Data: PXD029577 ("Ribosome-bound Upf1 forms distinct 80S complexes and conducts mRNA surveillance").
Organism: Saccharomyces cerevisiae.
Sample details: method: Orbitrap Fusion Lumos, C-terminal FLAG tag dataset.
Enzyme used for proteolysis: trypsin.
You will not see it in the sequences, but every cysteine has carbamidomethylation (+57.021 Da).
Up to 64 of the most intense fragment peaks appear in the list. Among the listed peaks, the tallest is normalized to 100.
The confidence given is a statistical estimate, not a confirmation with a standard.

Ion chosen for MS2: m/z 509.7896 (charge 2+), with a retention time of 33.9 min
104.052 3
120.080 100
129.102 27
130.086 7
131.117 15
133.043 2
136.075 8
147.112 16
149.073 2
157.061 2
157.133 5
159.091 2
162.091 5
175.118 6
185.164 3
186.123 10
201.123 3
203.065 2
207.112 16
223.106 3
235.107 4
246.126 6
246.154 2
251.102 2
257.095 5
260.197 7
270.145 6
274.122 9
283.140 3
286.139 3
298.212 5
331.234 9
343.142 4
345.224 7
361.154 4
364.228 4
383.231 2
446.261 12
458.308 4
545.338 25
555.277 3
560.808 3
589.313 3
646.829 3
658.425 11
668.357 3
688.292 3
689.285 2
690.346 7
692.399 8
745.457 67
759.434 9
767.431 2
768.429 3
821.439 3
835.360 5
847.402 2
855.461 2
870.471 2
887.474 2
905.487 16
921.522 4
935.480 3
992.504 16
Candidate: LCSLSLVAR, probability 0.99
PTMs: only the fixed ones | Monoisotopic mass: 1017.5641 Da | Precursor mass error: +0.5 ppm | Matched intensity: 31% | Bonds covered: 8 of 8 | Organism: Saccharomyces cerevisiae | Measured neutral mass: 1017.565 Da | Residues whose order the peaks leave open: none
Peak identities:
  175.118 y1
  246.154 y2
  345.224 y3
  458.308 y4
  545.338 y5
  658.425 y6
  745.457 y7
  905.487 y8
  274.122 b2
  361.154 b3
  364.228 y7-H2O 2+
  887.474 y8-H2O
  343.142 b3-H2O
  246.126 a2
  133.043 immonium C(cam)
Likely co-fragmented peptide: FSDGKGNEFVDALK, 3+, precursor 509.59. Ions: y1 147.112, b2 235.107, y2 260.197, y3 331.234, y4 446.261, y6 692.399, y7 821.439, b8 835.360, y8 935.480, y9 992.504